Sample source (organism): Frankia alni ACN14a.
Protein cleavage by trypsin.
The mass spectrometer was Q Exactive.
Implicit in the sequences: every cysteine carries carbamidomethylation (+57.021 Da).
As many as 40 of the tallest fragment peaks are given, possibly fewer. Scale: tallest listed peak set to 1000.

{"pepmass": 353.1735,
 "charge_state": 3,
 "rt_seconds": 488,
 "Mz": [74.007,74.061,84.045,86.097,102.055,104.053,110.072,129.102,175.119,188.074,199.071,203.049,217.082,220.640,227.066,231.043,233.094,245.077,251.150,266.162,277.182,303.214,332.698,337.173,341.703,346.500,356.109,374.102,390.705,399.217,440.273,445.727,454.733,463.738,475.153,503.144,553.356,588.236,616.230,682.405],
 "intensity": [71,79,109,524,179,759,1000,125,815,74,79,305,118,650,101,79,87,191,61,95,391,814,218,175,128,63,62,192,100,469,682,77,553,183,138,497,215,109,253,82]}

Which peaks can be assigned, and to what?
175.12 (y1); 303.21 (y2); 440.27 (y3); 220.64 (y3^2+); 553.36 (y4); 277.18 (y4^2+); 682.41 (y5); 341.70 (y5^2+); 399.22 (y6^2+); 463.74 (y7^2+); 332.70 (y5-H2O^2+); 390.71 (y6-NH3^2+); 454.73 (y7-H2O^2+); 233.09 (a2); 217.08 (int(ED-CO)); 227.07 (int(ED-H2O)); 245.08 (int(ED)); 251.15 (int(LH)); 266.16 (int(HK)); 84.05 (imm. E-H2O); 86.10 (imm. L/I); 102.06 (imm. E); 104.05 (imm. M); 110.07 (imm. H)

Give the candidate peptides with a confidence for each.
1. MEDELHKR, probability 0.99

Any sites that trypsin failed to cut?
Uncut after K7; total 1.

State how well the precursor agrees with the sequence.
Theoretical m/z = 353.1747, thus error = -3.4 ppm.

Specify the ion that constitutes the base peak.
At m/z 110.072 the ion is imm. H, which denotes the immonium ion of histidine.